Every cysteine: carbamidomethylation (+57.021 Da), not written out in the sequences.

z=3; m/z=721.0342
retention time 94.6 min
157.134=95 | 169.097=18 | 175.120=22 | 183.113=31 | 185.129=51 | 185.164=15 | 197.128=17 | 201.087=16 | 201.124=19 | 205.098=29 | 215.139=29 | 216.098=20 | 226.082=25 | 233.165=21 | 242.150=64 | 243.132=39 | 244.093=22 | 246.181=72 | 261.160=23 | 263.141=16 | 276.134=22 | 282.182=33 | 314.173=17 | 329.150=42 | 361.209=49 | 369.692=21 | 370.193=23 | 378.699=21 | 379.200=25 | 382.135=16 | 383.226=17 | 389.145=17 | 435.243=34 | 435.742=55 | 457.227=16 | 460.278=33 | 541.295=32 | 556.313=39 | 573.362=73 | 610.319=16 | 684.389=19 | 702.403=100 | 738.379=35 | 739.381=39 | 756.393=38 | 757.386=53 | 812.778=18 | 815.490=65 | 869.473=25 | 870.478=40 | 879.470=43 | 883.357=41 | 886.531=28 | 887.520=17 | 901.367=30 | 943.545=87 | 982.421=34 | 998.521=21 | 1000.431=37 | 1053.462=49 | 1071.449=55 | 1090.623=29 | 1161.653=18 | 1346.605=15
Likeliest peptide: ENYLDHEVAFGALELVDVK
Confidence in the match: 0.99
Theoretical neutral mass: 2160.0739 Da | Precursor error: +3.2 ppm | Share of listed intensity explained: 57% | Bond coverage: 12 of 18 | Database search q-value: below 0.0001 | Source protein: Uncharacterized protein (MXAN_3053, Q1D7W2) | Protein positions: 224-242 | Observed mass: 2160.081 Da | Order taken from the database: E1-N2, Y3-E7, V18-K19
Peaks accounted for: internal-AL-28 157.134, internal-AL 185.129, internal-FG 205.098, internal-LE-28 215.139, a2 216.098, b2-18 226.082, internal-GAL 242.150, internal-LE 243.132, b2 244.093, y2 246.181, internal-AFG 276.134, internal-ALE 314.173, y3 361.209, internal-DHE 382.135, b3-18 389.145, internal-ELVD 457.227, y4 460.278, y5 573.362, y6-18 684.389, y6 702.403, y7 815.490, b7-18 883.357, y8 886.531, b7 901.367, y9 943.545, b8-18 982.421, b8 1000.431, b9-18 1053.462, y10 1090.623, y11 1161.653, b12 1346.605

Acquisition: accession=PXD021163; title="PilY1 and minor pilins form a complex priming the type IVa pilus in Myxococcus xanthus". In terms of species, the sample is from Myxococcus xanthus DK 1622. Sample conditions: strain: DK1622 derivative. The proteins underwent trypsin digestion. MS/MS acquired on Q Exactive.